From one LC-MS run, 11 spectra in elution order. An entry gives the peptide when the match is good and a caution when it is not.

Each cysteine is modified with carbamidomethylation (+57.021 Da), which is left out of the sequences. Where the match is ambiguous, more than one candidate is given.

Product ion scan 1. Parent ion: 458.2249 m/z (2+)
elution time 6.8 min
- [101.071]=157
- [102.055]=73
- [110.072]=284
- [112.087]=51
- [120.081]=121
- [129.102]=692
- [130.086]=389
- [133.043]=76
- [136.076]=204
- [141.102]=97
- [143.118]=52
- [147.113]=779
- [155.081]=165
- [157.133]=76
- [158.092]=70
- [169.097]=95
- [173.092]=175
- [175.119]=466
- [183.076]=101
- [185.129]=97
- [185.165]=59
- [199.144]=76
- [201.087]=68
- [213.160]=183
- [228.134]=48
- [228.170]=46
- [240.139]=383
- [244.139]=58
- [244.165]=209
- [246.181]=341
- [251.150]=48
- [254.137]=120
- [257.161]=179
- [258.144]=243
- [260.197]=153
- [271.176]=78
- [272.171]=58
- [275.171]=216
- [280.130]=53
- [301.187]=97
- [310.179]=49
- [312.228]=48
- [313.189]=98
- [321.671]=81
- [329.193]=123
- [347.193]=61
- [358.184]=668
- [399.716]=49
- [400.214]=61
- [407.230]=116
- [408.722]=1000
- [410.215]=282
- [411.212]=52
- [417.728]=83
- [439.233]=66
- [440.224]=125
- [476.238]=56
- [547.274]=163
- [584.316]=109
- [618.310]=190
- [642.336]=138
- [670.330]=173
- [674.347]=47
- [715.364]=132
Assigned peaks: a1 = 102.055, y1-H2O = 129.102, y1-NH3 = 130.086, y1 = 147.113, a2 = 173.092, b2-H2O = 183.076, b2 = 201.087, y2-H2O = 258.144, b3-H2O = 280.130, y3 = 347.193, y7++ = 358.184, y4 = 476.238, y5 = 547.274, y6 = 618.310, y7 = 715.364
Putative peptide: EAPAAEAEK
How sure: 99%

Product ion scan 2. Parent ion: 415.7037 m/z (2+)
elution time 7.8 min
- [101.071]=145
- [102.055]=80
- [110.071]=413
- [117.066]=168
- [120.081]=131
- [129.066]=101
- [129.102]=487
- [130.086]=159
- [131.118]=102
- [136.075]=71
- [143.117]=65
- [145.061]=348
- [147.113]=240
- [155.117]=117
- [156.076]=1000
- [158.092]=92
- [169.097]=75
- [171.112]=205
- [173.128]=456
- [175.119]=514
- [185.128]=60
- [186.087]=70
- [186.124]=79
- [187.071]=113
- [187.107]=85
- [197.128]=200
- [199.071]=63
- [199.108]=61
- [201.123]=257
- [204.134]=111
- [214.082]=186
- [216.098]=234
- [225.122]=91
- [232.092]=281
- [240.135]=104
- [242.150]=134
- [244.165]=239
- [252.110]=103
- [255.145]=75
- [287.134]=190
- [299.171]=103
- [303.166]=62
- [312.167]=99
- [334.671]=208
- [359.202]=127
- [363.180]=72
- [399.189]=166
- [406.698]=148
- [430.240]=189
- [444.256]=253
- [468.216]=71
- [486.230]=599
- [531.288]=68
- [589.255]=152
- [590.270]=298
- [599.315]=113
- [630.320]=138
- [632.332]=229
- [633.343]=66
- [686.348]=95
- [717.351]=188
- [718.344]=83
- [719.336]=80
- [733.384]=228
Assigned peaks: a1 = 101.071, y1-NH3 = 158.092, y1 = 175.119, b2-NH3 = 225.122, b2 = 242.150, y2-NH3 = 255.145, y3 = 359.202, prec-H2O++ = 406.698, y5 = 589.255
Putative peptide: QLDDSPR
How sure: 60%

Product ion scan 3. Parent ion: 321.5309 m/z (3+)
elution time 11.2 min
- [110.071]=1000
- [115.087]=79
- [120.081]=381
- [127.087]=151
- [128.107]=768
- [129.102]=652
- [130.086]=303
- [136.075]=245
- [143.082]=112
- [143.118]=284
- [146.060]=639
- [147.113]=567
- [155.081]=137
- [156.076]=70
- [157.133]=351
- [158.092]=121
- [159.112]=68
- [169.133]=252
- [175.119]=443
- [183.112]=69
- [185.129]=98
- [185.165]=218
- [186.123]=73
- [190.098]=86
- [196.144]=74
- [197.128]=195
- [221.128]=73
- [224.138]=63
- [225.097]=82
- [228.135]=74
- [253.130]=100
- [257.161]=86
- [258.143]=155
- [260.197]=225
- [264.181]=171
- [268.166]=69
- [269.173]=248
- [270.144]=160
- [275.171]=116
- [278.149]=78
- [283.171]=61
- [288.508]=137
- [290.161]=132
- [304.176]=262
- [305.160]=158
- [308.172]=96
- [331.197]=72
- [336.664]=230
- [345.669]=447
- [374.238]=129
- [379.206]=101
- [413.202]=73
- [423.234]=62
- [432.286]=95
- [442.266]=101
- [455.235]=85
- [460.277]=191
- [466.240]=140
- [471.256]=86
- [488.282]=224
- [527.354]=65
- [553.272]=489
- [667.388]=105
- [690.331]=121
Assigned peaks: immonium H = 110.071, y1-H2O = 129.102, y1-NH3 = 130.086, y1 = 147.113, a2 = 169.133, y2-H2O = 186.123, b2 = 197.128, y8+++ = 288.508, y4 = 455.235, y6 = 667.388
Putative peptide: VPVLVHNGK
How sure: 95%

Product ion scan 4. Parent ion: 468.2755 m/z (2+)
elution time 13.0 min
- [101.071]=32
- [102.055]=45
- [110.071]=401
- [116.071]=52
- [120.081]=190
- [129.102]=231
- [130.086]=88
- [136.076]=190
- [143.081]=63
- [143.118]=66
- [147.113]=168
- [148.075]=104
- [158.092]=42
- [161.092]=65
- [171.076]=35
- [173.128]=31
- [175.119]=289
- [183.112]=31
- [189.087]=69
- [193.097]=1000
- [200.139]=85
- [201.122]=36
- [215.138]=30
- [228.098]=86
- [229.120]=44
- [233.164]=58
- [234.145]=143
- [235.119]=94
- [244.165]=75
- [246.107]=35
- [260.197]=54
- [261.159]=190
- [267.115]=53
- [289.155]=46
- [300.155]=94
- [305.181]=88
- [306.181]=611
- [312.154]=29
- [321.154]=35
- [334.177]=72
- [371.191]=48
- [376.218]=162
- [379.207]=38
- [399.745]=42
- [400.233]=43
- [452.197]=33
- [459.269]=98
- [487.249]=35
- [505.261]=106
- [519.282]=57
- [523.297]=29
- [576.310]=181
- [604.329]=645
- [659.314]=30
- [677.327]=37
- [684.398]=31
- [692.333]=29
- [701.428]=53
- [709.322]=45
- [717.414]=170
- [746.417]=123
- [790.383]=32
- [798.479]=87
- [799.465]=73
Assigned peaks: immonium H = 110.071, y1-NH3 = 158.092, y1 = 175.119, b2 = 235.119, y7++ = 399.745, prec-H2O++ = 459.269, y6-NH3 = 684.398, y6 = 701.428, y7 = 798.479
Putative peptide: HPNVVTLR
How sure: 90%

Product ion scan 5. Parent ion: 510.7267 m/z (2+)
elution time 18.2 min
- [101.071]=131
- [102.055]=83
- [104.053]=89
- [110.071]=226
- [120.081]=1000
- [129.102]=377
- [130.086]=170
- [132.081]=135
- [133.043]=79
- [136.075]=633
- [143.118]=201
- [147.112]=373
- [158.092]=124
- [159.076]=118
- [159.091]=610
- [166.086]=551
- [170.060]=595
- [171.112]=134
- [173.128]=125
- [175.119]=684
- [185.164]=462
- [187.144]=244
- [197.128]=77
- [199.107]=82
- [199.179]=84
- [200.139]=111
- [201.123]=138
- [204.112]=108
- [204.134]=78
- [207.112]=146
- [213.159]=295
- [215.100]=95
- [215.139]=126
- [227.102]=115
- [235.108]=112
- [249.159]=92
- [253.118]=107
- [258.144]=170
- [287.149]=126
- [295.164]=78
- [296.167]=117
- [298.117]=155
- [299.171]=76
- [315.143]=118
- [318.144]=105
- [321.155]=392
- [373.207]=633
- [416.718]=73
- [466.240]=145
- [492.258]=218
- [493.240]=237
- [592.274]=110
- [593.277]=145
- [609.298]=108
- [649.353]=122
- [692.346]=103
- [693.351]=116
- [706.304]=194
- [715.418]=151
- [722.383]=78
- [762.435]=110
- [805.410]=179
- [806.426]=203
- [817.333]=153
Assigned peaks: immonium Q = 101.071, immonium E = 102.055, immonium M = 104.053, y1-H2O = 129.102, y1-NH3 = 130.086, y1 = 147.112, immonium W = 159.091, y2-H2O = 258.144, a2 = 287.149, b2-NH3 = 298.117, b2 = 315.143, y3 = 373.207, y6 = 706.304, y7-NH3 = 817.333
Putative peptide: WQMSDPEK
How sure: 80%

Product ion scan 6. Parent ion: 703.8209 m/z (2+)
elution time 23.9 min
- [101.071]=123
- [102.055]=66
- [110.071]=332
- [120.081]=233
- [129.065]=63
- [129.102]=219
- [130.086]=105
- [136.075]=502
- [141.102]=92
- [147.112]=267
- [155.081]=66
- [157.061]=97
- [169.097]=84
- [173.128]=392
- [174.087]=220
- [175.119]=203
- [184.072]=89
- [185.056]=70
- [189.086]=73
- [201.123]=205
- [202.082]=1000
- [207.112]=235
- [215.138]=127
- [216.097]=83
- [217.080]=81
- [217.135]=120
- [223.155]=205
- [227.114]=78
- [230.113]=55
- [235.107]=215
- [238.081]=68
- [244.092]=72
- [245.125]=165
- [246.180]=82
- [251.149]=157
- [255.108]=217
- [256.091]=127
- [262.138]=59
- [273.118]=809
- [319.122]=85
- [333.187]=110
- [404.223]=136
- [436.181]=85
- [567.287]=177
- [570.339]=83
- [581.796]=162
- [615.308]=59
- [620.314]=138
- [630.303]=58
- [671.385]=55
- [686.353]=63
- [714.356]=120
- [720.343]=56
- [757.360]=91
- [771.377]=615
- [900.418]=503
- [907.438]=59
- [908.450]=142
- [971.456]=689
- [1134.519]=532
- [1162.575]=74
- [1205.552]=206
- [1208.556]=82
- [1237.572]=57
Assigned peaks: int(AG-CO) = 101.071, immonium E = 102.055, immonium F = 120.081, int(AG) = 129.065, immonium Y = 136.075, a2 = 174.087, y1 = 175.119, b2-H2O = 184.072, b2-NH3 = 185.056, b2 = 202.082, int(AY-CO) = 207.112, int(AGT) = 230.113, int(AY) = 235.107, a3 = 245.125, b3-H2O = 255.108, b3-NH3 = 256.091, b3 = 273.118, y3 = 333.187, y4 = 404.223, b4 = 436.181, y5 = 567.287, y6 = 714.356, y7 = 771.377, y8 = 900.418, y9 = 971.456, y10 = 1134.519, y11 = 1205.552
Putative peptide: NSAYAEGFYAGTR
How sure: 99%

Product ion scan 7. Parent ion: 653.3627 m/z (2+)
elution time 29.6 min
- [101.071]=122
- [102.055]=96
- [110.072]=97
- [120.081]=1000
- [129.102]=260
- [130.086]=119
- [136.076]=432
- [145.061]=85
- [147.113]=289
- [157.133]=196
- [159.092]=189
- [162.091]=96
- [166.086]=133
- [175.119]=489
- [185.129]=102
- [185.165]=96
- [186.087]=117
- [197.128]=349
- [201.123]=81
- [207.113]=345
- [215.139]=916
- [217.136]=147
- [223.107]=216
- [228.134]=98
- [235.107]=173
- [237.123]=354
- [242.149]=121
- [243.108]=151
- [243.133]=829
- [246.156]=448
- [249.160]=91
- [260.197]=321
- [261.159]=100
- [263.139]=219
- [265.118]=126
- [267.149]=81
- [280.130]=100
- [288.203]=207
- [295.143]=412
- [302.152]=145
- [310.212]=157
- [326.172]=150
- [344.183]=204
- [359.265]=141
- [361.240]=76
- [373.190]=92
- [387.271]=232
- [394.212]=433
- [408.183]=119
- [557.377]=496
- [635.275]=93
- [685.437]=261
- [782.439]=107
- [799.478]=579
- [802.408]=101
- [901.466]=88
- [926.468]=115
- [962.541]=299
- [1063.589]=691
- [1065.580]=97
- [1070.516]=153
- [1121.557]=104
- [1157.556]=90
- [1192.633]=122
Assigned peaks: immonium Q = 101.071, immonium E = 102.055, immonium Y = 136.076, y1 = 175.119, int(QG) = 186.087, a2 = 215.139, int(TY-CO) = 237.123, int(NQ) = 243.108, b2 = 243.133, int(TY) = 265.118, y2 = 288.203, b3-H2O = 326.172, b3 = 344.183, y3 = 387.271, y5 = 557.377, y6 = 685.437, y7 = 799.478, y8 = 962.541, y9 = 1063.589, y10 = 1192.633
Putative peptide: IETYNQGLVIR
How sure: 99%

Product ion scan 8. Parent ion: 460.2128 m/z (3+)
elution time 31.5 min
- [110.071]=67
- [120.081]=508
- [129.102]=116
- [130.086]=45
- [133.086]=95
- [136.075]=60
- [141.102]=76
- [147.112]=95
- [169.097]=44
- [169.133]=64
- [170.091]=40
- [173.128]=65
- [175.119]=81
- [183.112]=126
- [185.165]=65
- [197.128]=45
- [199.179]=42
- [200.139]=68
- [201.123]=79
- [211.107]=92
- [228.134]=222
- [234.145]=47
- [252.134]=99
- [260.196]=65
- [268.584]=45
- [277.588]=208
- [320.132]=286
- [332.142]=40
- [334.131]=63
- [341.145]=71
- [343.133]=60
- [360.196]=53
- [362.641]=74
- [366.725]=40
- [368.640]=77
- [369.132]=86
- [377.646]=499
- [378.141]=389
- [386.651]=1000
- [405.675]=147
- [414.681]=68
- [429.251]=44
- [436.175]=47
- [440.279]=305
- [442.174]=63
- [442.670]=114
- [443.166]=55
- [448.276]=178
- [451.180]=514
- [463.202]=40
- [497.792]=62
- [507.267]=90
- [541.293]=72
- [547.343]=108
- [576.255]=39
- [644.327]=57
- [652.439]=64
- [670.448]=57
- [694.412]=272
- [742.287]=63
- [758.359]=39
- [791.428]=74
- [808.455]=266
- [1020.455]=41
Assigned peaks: immonium H = 110.071, immonium F = 120.081, y1 = 175.119, a2 = 200.139, b2-NH3 = 211.107, b2 = 228.134, y3 = 360.196, y4 = 507.267, y9++ = 576.255, y5 = 644.327, y6 = 758.359, y8 = 1020.455
Putative peptide: INMDFNHFANR
How sure: 90%

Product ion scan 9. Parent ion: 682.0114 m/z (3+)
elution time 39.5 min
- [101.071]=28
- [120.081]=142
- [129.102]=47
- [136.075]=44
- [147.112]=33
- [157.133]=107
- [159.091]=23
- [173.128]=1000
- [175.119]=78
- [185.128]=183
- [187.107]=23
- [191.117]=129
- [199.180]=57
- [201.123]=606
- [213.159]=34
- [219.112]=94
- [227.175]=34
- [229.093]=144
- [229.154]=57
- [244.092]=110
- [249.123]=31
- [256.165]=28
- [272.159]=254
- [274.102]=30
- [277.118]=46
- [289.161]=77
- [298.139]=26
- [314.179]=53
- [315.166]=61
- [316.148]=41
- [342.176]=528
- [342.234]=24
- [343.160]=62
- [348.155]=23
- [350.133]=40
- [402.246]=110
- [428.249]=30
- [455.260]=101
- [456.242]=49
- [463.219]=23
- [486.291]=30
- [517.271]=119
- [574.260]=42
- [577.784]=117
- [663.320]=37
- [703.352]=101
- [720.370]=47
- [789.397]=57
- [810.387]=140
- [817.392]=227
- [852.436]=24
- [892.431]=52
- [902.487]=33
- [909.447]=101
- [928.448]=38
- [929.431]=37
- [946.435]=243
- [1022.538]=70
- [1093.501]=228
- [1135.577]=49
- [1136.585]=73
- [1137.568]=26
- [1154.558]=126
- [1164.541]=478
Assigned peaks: immonium F = 120.081, y1-H2O = 129.102, y1 = 147.112, a2 = 157.133, b2 = 185.128, b3 = 256.165, y11++ = 577.784, y7 = 720.370, y11 = 1154.558
Putative peptide: LAASDFATLPEAHACTAGLK
How sure: 90%

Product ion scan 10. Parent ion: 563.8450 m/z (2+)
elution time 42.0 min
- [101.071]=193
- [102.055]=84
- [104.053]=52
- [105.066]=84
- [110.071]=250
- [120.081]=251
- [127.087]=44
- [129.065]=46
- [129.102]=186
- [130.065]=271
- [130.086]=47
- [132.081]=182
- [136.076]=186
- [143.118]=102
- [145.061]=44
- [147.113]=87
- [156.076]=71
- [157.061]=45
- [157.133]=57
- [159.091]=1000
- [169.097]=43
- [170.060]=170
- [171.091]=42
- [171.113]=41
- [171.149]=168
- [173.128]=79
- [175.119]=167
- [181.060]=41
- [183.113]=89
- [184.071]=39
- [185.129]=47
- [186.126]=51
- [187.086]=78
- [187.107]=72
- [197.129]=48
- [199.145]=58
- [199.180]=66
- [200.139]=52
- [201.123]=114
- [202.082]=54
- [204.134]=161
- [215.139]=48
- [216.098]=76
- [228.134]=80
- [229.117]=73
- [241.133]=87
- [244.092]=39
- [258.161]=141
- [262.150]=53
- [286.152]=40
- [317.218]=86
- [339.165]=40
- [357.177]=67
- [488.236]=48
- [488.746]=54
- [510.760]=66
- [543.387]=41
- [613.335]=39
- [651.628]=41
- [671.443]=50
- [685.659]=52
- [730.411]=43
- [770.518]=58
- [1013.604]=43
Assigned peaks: immonium Q = 101.071, y1-H2O = 129.102, y1-NH3 = 130.086, y1 = 147.113, y2-NH3 = 187.107, a2 = 201.123, y2 = 204.134, b2 = 229.117, y3 = 317.218, b3-H2O = 339.165, b3 = 357.177, y5 = 543.387, y7 = 770.518
Putative peptide: DLQQVLLIGK
How sure: 90%

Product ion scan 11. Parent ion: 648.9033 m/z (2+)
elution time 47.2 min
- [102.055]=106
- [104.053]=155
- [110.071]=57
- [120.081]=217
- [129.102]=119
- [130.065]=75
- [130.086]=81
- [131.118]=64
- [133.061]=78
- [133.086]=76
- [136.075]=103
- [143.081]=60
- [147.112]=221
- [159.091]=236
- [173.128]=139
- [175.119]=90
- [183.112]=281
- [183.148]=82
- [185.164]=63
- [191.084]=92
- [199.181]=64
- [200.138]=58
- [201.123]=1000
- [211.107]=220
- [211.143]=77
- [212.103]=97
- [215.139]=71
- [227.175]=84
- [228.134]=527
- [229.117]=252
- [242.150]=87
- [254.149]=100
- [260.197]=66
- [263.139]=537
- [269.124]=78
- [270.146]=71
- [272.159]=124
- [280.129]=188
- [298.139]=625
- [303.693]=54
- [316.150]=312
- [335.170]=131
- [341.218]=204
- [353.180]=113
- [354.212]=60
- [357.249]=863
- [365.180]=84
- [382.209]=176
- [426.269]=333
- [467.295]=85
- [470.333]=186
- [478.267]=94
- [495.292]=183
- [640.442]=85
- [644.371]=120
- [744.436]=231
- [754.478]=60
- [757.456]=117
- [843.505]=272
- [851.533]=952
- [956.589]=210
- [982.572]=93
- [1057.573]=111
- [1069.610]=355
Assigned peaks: y1 = 175.119, a2 = 200.138, b2-NH3 = 211.107, b2 = 228.134, b3 = 341.218, y7 = 744.436, y8 = 843.505, y9 = 956.589
Putative peptide: LNILVSNVGVIR
How sure: 90%
Looks chimeric with: EVSMPNGLLPLK (2+), giving y1 = 147.112, b2 = 229.117, y2 = 260.197, b3 = 316.150, y3 = 357.249, y4 = 470.333, y6 = 640.442, y7 = 754.478, y8 = 851.533, y9 = 982.572, y10 = 1069.610

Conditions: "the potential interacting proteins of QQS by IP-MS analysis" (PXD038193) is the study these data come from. Sample species: Arabidopsis thaliana. Conditions of this sample: material: anthers; time: flower stage 12-15; genotype: wild type; extract: anti-FLAG immunoprecipitation. Peptides were produced with trypsin as the protease. How were the spectra acquired? On LTQ, using HCD.